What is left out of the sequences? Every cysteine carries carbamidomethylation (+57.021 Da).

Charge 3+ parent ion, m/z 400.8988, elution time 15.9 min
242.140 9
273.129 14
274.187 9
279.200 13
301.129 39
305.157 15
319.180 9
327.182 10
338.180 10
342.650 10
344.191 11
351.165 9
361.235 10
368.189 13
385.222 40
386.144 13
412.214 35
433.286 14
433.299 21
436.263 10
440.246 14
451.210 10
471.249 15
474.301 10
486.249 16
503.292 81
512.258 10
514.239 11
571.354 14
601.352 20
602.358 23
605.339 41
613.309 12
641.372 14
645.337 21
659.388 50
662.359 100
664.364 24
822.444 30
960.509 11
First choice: LKHYGVTNLR
Match confidence: 90%
Monoisotopic mass: 1199.6775 Da
Error: -2.4 ppm
Protein's organism: Caulobacter vibrioides
Observed mass: 1199.675 Da
Matched peaks:
242.140 9 unassigned
273.129 14 unassigned
274.187 9 unassigned
279.200 13 unassigned
301.129 39 unassigned
305.157 15 unassigned
319.180 9 unassigned
327.182 10 unassigned
338.180 10 unassigned
342.650 10 unassigned
344.191 11 unassigned
351.165 9 unassigned
361.235 10 b(3)-H2O
368.189 13 unassigned
385.222 40 y(3)-NH3
386.144 13 unassigned
412.214 35 unassigned
433.286 14 unassigned
433.299 21 unassigned
436.263 10 unassigned
440.246 14 unassigned
451.210 10 unassigned
471.249 15 y(8)-H2O²⁺
474.301 10 unassigned
486.249 16 internal KHYG
503.292 81 y(4)
512.258 10 unassigned
514.239 11 unassigned
571.354 14 unassigned
601.352 20 unassigned
602.358 23 y(5)
605.339 41 unassigned
613.309 12 unassigned
641.372 14 y(6)-H2O
645.337 21 unassigned
659.388 50 y(6)
662.359 100 unassigned
664.364 24 unassigned
822.444 30 y(7)
960.509 11 unassigned

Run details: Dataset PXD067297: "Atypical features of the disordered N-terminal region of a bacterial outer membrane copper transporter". Species of origin: Caulobacter vibrioides NA1000. The sample: strain: NA1000; medium: PYE. Proteins were proteolysed with trypsin. Mass spectrometer: timsTOF Pro.